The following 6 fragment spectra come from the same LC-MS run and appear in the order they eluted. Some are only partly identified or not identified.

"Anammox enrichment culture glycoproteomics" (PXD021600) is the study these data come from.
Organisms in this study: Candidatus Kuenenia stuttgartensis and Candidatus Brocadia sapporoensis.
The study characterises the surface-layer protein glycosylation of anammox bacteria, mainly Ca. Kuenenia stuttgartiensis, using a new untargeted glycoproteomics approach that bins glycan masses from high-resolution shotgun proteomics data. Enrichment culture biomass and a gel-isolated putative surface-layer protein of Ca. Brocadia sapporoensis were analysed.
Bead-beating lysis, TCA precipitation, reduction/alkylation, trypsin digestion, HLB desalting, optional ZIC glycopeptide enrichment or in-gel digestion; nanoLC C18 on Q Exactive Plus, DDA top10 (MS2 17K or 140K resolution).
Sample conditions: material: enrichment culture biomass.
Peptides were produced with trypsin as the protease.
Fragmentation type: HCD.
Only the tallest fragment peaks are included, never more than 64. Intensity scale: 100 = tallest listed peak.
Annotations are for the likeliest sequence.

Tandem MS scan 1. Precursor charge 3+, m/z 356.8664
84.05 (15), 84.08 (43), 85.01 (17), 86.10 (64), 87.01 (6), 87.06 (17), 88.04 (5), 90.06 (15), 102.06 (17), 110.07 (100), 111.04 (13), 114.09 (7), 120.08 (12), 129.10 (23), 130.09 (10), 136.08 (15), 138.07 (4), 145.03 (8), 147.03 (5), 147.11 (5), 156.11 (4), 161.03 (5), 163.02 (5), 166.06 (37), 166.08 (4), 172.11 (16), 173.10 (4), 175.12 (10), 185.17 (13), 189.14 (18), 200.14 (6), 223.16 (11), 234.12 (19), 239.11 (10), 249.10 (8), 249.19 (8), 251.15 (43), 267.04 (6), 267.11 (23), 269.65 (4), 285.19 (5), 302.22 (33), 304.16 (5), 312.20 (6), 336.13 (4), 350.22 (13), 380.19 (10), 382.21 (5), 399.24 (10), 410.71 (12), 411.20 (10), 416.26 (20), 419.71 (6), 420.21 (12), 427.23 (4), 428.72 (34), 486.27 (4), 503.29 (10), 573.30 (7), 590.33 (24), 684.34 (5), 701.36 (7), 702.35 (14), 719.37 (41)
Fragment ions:
84.05	E-H2O immonium
86.10	L/I immonium
87.06	N immonium
102.06	E immonium
110.07	H immonium
172.11	y1-NH3
185.17	a2
189.14	y1
223.16	internal IH-CO
239.11	internal HE-CO
249.10	internal HE-H2O
251.15	internal IH
267.11	internal HE
285.19	y2-NH3
302.22	y2
350.22	b3
380.19	internal IHE
399.24	y3-NH3
416.26	y3
419.71	y7-H2O^2
420.21	y7-NH3^2
428.72	y7^2
486.27	y4-NH3
503.29	y4
573.30	y5-NH3
590.33	y5
701.36	y6-H2O
702.35	y6-NH3
719.37	y6
Candidate sequences: {"VIHESSNLR[+14.0157]": "fairly confident"}
Chemical formula: C45H77N15O15 | Calculated monoisotopic mass: 1067.5724 Da | Bond coverage: 7 of 8 | Stretches of unproven order: V1-I2

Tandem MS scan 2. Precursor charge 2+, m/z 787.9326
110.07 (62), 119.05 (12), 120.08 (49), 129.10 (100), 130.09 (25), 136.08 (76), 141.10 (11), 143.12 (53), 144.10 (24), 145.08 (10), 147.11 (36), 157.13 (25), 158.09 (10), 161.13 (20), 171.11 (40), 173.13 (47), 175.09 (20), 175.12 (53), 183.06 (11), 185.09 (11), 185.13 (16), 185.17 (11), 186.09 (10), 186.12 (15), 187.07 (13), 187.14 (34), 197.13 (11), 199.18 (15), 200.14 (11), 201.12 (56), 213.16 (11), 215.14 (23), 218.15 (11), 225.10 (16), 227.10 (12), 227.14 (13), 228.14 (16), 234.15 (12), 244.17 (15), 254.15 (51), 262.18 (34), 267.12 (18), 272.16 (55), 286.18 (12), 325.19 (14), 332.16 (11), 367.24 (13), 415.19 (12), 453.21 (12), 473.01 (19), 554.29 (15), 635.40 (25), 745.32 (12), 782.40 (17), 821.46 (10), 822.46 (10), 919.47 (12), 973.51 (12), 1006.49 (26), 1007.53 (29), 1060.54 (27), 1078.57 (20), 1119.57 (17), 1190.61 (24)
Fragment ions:
110.07	H immonium
136.08	Y immonium
143.12	a2
144.10	y1-NH3
161.13	y1
171.11	b2
244.17	a3
254.15	b3-H2O
262.18	y2
272.16	b3
286.18	internal TIA
367.24	b4-H2O
453.21	internal SHVE
554.29	y4
782.40	y6
919.47	y7
1006.49	y8
1119.57	y9
1190.61	y10
Candidate sequences: {"GITIAISHVEYETK[+14.0157]": "tentative", "GITIAISHVEYE[+14.0157]TK": "doubtful"}
The site of the modification is ambiguous.

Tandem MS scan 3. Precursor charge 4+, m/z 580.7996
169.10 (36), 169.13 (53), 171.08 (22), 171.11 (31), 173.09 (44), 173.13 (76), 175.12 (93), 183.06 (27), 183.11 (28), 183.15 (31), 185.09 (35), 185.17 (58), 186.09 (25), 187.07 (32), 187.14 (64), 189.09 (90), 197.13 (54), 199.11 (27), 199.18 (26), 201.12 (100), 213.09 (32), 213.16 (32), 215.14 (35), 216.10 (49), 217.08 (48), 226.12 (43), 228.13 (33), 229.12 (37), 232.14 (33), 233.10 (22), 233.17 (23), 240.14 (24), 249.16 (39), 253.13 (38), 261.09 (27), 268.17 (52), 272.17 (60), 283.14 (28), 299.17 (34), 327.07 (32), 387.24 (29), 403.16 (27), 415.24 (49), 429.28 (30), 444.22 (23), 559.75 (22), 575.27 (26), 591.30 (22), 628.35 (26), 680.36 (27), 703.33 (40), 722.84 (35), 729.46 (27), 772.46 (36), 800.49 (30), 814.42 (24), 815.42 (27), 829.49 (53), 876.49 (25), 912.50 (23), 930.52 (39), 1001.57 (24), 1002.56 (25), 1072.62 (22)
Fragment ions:
189.09	a2
217.08	b2
415.24	y8^2
772.46	y7
829.49	y8
912.50	y9-H2O
930.52	y9
1001.57	y10
1072.62	y11
Candidate sequences: {"SEPGLFC[+57.0215]QINTAATGPAETVKK at M+1": "fairly confident"}
Chemical formula: C100H163N27O34S | Calculated monoisotopic mass: 2318.1576 Da | Bond coverage: 6 of 21 | Protein: Putative superoxide reductase (KsCSTR_48350, Q1PVQ5) | Stretches of unproven order: S1-E2, P3-T11, P16-K22

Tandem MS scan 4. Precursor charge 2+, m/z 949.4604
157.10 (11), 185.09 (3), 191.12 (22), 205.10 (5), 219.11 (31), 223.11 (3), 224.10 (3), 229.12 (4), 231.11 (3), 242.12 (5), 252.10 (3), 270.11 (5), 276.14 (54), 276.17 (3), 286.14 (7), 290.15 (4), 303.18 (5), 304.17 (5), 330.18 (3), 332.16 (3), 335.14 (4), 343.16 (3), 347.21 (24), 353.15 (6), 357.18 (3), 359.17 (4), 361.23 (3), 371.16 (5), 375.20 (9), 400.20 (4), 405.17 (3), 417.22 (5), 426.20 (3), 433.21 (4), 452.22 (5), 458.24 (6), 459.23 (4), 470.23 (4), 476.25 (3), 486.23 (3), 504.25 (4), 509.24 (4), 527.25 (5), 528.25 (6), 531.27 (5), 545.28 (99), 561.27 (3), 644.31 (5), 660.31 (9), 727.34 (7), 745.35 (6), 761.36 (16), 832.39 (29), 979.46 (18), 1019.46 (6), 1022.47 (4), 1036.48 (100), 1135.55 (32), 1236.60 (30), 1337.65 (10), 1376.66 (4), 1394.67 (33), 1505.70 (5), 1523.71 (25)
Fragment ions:
157.10	internal GV
191.12	a2
205.10	internal FG
219.11	b2
229.12	internal VE
276.14	b3
286.14	internal GVE
303.18	y2
304.17	internal FGV
343.16	internal GVEG
347.21	a4
375.20	b4
400.20	y3-NH3
417.22	y3
433.21	internal FGVE
476.25	a5
486.23	b5-H2O
504.25	b5
528.25	y5-NH3
545.28	y5
561.27	b6
644.31	b7-H2O
660.31	y6
745.35	b8-H2O
761.36	y7
832.39	y8
979.46	y9
1019.46	y10-NH3
1036.48	y10
1135.55	y11
1236.60	y12
1337.65	y13
1376.66	y14-H2O
1394.67	y14
1505.70	y15-H2O
1523.71	y15
Candidate sequences: {"AFGVEGTTVGFATDGANNR[+14.0157]": "fairly confident"}
Chemical formula: C81H124N24O29 | Calculated monoisotopic mass: 1896.8966 Da | Bond coverage: 15 of 18 | Stretches of unproven order: A1-F2, G15-A16, N18-R19

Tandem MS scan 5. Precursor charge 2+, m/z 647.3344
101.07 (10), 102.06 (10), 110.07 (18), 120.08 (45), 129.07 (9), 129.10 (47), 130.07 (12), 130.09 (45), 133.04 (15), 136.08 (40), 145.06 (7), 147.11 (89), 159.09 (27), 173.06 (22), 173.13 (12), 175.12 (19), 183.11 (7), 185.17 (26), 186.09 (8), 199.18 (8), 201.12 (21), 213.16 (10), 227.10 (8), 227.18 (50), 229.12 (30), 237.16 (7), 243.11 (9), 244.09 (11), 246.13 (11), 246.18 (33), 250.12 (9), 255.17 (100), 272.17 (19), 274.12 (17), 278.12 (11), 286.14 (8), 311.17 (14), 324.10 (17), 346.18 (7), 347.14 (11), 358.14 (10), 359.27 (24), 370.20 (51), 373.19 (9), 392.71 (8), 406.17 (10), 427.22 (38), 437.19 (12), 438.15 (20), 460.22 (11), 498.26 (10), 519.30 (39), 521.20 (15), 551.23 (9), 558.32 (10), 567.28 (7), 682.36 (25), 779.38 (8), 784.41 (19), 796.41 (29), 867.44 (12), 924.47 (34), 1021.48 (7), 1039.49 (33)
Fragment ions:
101.07	internal GA-CO
129.07	internal GA
129.10	y1-H2O
130.09	y1-NH3
133.04	C(cam) immonium
136.08	Y immonium
145.06	internal DG-CO
147.11	y1
173.06	internal DG
185.17	internal LV-CO
186.09	internal AN
201.12	internal ID-CO
213.16	internal LV
227.18	a2
229.12	internal ID
237.16	b2-H2O
243.11	internal GAN
244.09	internal DGA
246.13	internal C[+57.0215]L-CO
246.18	y2
250.12	internal NY-CO
255.17	b2
274.12	internal C[+57.0215]L
278.12	internal NY
286.14	internal IDG
324.10	internal YC[+57.0215]
358.14	internal DGAN
359.27	y3
370.20	b3
373.19	internal C[+57.0215]LV
406.17	internal GANY
427.22	b4
437.19	internal YC[+57.0215]L
438.15	internal NYC[+57.0215]
498.26	b5
519.30	y4
551.23	internal NYC[+57.0215]L
682.36	y5
779.38	y6-NH3
796.41	y6
867.44	y7
924.47	y8
1021.48	y9-H2O
1039.49	y9
Candidate sequences: {"[+27.9949]-LIDGANYC[+57.0215]LVK": "fairly confident"}
Chemical formula: C57H92N14O18S | Calculated monoisotopic mass: 1292.6435 Da | Bond coverage: 9 of 10 | Protein: S-layer protein (KsCSTR_09970, A0A6G7GLF5) | Stretches of unproven order: L1-I2

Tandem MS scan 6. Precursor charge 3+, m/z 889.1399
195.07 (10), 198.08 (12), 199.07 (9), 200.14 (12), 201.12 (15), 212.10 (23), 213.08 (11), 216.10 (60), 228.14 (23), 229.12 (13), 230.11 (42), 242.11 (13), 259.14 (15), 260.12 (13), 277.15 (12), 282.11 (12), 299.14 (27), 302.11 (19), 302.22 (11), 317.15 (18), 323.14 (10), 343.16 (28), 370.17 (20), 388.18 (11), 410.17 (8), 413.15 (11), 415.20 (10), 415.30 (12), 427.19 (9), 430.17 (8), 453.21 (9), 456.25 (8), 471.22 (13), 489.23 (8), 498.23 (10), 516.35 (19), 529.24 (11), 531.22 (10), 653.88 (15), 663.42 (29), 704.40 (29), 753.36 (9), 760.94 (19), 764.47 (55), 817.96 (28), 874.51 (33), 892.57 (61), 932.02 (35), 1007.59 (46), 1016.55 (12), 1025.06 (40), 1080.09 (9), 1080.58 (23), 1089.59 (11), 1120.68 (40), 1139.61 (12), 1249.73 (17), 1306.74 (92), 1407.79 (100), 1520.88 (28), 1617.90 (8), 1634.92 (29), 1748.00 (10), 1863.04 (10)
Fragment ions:
228.14	internal LN
230.11	internal QT
242.11	b3-H2O
260.12	b3
299.14	internal SQT-H2O
302.11	internal WD
302.22	y2
317.15	internal SQT
343.16	internal DLN
370.17	b4-H2O
388.18	b4
415.20	internal WDL
415.30	y3
430.17	internal QWD
456.25	internal DLNL
471.22	b5-H2O
489.23	b5
516.35	y4
529.24	internal WDLN
531.22	internal TQWD
653.88	y11^2
663.42	y5
704.40	y12^2
760.94	y13^2
764.47	y6
817.96	y14^2
874.51	y15^2
892.57	y7
932.02	y16^2
1007.59	y8
1016.55	y17-NH3^2
1025.06	y17^2
1080.09	y18-H2O^2
1080.58	y18-NH3^2
1120.68	y9
1139.61	y19^2
1249.73	y10
1306.74	y11
1407.79	y12
1520.88	y13
1617.90	y14-NH3
1634.92	y14
1748.00	y15
1863.04	y16
Candidate sequences: {"TASQTQWDLNLTGELDKTFTLLR[+14.0157]": "fairly confident"}
Chemical formula: C118H189N31O39 | Calculated monoisotopic mass: 2664.3759 Da | Bond coverage: 19 of 22 | Protein: Exonuclease SbcC (KsCSTR_07100, Q1PZM2) | Stretches of unproven order: T1-S3, L22-R23